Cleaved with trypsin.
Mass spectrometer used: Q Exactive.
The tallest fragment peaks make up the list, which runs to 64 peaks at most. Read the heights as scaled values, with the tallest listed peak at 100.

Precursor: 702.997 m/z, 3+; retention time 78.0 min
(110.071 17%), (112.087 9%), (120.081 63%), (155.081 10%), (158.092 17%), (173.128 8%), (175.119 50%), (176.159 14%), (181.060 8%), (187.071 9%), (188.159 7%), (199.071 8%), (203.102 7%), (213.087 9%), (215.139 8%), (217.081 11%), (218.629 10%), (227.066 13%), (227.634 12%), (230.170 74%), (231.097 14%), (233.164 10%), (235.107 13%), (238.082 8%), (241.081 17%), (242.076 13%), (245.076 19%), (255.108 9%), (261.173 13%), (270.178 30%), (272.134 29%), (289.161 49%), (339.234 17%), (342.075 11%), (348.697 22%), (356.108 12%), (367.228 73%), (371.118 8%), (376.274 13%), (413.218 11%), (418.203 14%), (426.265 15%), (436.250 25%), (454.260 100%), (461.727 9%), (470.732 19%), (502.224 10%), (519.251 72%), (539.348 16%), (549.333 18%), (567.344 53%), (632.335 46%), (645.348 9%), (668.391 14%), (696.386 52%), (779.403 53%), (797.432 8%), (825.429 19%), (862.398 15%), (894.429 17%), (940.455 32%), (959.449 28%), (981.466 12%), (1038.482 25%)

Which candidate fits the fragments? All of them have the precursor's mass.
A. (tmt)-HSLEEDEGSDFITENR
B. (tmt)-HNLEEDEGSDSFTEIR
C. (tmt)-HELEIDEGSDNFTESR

Option A. Series b and y, matched ions: 19 for A, 2 for B and 2 for C.

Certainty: very high
Fragment assignments: 454.260 b2 | 230.170 tag ion | 367.228 b1 | 519.251 y4 | 120.081 immonium F | 779.403 y6 | 567.344 b3 | 696.386 b4 | 175.119 y1 | 289.161 y2 | 632.335 y5 | 940.455 b6 | 272.134 y2-17 | 1038.482 y9 | 436.250 b2-18 | 348.697 b4^2 | 825.429 b5 | 245.076 ED internal | 470.732 b6^2 | 549.333 b3-18 | 894.429 y7 | 339.234 a1 | 110.071 immonium H | 158.092 y1-17 | 539.348 a3 | 426.265 a2 | 418.203 y3 | 231.097 TE internal | 668.391 a4 | 227.066 ED-18 internal | 227.634 b2^2 | 981.466 y8 | 217.081 ED-28 internal | 413.218 b5^2 | 502.224 y4-17 | 218.629 b2-18^2 | 187.071 EG internal | 213.087 TE-18 internal | 461.727 b6-18^2 | 112.087 immonium R-17 | 797.432 a5 | 215.139 IT internal | 203.102 TE-28 internal